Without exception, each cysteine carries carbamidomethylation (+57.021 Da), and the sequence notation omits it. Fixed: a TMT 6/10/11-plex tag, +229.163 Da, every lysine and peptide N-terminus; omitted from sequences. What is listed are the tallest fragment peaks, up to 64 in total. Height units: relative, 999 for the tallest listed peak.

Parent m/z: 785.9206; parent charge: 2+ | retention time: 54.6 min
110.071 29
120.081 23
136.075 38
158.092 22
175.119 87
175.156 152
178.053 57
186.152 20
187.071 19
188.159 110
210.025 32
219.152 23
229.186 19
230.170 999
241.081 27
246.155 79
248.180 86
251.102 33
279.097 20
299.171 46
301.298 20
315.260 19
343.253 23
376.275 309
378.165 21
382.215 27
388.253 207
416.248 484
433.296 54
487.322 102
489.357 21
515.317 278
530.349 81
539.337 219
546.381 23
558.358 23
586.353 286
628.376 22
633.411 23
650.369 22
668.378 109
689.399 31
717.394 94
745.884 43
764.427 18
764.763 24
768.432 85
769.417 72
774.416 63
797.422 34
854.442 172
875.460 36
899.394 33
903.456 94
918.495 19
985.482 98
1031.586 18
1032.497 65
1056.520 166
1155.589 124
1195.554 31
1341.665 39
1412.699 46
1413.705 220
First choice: WVAMGEEYK (99%)
PTMs: only the fixed ones | Chemical formula: C67[13C]8H113N13[15N]2O19S | Monoisotopic mass: 1569.8267 Da | Error: -0.0 ppm | Intensity explained: 69% | Cleavages seen: 8 of 8 | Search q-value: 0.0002 | Order taken from the database: none
Explained peaks:
136.075,imm(Y)
187.071,internal GE
230.170,whole tag
376.275,y1+
388.253,a1+
416.248,b1+
487.322,a2+
515.317,b2+
539.337,y2+
558.358,a3+
586.353,b3+
650.369,y3-H2O+
668.378,y3+
689.399,a4+
717.394,b4+
774.416,b5+
797.422,y4+
854.442,y5+
875.460,a6+
903.456,b6+
985.482,y6+
1032.497,b7+
1056.520,y7+
1155.589,y8+
1195.554,b8+

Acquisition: The enzyme used for digestion was trypsin.